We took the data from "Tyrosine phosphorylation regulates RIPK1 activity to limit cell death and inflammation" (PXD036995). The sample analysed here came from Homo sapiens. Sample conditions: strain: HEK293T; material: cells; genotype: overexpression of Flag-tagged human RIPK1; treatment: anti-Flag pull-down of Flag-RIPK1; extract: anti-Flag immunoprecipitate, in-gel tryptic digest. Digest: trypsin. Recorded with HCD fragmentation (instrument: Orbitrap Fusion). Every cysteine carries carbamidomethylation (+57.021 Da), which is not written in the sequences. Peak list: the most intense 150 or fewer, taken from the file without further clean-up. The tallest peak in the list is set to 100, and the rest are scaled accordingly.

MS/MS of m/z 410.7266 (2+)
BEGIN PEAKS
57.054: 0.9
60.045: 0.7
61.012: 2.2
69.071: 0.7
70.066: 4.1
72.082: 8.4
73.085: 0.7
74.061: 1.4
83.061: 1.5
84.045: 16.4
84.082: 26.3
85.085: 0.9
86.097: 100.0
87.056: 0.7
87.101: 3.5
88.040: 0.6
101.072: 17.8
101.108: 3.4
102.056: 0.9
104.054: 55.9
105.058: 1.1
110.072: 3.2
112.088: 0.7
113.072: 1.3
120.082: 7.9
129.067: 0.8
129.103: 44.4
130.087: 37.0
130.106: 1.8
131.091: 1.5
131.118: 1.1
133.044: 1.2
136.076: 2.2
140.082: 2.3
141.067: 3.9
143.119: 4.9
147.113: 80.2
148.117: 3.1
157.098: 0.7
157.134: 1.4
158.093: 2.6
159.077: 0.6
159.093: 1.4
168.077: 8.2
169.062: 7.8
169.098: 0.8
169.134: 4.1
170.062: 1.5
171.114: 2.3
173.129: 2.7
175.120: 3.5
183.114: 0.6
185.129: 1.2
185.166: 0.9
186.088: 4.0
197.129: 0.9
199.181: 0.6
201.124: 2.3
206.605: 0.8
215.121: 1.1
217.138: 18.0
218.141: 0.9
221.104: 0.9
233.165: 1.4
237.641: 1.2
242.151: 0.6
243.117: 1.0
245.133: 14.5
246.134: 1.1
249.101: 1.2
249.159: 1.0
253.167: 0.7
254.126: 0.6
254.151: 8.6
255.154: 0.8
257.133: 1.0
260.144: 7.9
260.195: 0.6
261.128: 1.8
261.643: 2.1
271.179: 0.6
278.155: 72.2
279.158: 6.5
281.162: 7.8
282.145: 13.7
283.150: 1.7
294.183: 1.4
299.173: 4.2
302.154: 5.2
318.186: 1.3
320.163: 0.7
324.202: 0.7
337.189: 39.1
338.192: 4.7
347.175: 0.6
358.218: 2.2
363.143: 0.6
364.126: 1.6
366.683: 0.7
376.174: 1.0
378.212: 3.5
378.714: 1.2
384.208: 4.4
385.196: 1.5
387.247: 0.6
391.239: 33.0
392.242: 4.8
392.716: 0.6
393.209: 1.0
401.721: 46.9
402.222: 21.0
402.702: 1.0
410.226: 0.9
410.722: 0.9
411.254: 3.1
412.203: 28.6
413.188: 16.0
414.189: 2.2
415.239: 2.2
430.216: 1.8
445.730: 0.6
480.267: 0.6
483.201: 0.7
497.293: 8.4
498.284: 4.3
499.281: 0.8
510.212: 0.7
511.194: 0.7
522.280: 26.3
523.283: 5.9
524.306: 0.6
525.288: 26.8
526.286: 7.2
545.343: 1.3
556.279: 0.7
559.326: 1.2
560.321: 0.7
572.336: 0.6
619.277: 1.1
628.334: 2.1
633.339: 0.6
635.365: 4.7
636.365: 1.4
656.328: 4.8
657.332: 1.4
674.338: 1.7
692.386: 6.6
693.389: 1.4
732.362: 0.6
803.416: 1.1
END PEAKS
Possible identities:
1) QGLMIMK: 0.99
Molecular formula: C35H65N9O9S2 | Calculated mass: 819.4347 Da | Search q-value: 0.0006 | Measured neutral mass: 819.439 Da | Stretches of unproven order: none
Interpreted peaks:
imm. Q-NH3 84.05
imm. K-NH3 84.08
imm. K-NH3 13C 85.09
imm. L/I 86.10
imm. L/I 13C 87.10
a1 101.07
imm. K 101.11
imm. M 104.05
imm. M 13C 105.06
y1-H2O 129.10
y1-NH3 130.09
y1-H2O 13C 130.11
y1-NH3 13C 131.09
int. GL-CO 143.12
y1 147.11
y1 13C 148.12
a2 158.09
b2-H2O 168.08
b2-NH3 169.06
int. GL 171.11
b2 186.09
int. LM-CO 217.14
int. LM-CO 13C 218.14
int. LM 245.13
int. LM 13C 246.13
y2-H2O 260.14
y2-NH3 261.13
y4++ 261.64
a3 271.18
y2 278.16
y2 13C 279.16
b3-H2O 281.16
b3-NH3 282.15
b3-NH3 13C 283.15
b3 299.17
int. GLM 302.15
y5++ 318.19
int. LMI 358.22
int. MIM 376.17
y3 391.24
y3 13C 392.24
precursor-H2O++ 401.72
a4 402.22
b4-NH3 413.19
b4-NH3 13C 414.19
int. GLMI 415.24
b4 430.22
y4 522.28
y4 13C 523.28
b5-H2O 525.29
b5-H2O 13C 526.29
y5 635.37
y5 13C 636.37
b6-H2O 656.33
b6-H2O 13C 657.33
b6 674.34
y6 692.39
y6 13C 693.39